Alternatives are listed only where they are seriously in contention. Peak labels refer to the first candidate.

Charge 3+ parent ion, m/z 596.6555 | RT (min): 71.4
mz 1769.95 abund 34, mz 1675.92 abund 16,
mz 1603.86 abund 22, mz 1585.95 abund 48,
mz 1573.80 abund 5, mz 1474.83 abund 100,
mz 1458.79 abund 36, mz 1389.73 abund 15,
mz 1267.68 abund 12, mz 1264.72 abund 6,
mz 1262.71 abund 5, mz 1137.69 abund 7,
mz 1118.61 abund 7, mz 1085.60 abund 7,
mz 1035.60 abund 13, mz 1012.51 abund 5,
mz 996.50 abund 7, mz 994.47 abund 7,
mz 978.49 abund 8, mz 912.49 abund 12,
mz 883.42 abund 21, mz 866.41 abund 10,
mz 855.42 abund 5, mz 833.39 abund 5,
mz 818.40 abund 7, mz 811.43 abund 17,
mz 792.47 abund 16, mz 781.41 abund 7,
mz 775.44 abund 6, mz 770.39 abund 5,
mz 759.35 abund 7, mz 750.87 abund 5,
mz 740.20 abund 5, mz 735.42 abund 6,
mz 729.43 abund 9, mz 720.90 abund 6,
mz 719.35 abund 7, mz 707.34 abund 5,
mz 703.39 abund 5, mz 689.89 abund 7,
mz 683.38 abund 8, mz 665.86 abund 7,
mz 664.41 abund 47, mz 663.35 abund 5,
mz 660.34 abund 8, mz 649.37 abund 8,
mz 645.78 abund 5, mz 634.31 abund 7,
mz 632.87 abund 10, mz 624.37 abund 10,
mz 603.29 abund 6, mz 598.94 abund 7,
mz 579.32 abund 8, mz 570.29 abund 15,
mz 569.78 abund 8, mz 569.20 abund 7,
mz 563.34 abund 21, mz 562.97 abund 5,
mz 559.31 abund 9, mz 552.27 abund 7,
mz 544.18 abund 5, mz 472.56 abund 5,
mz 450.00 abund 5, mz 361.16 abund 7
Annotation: [(559.31, "y_9-18^2+"), (664.41, "y_5"), (775.44, "y_6-17"), (792.47, "y_6"), (855.42, "a_8"), (883.42, "b_8"), (978.49, "b_9-18"), (996.50, "b_9"), (1118.61, "y_9-17"), (1474.83, "y_12"), (1603.86, "y_13")]
ID: [Acetyl]-AAEPNKTEIQTLFKR
Assignment confidence: 90%
PTMs: acetylation on the N-terminus
Molecular formula: C79H130N22O25
Intensity explained: 32%
Bond coverage: 5 of 14
From protein: ADP-ribosylation factor GTPase-activating protein 2 (ARFGAP2, Q8N6H7)
Protein positions: 2-16
Taxon: Homo sapiens
Neutral mass: 1786.945 Da
Order not shown by the fragments: A1-A2, P4-E8, T11-R15

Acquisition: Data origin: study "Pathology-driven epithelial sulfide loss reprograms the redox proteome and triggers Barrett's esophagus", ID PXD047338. Source organism: Homo sapiens. The sample: material: esophageal biopsy. The protease here was trypsin. Mass spectrometer: timsTOF Pro 2.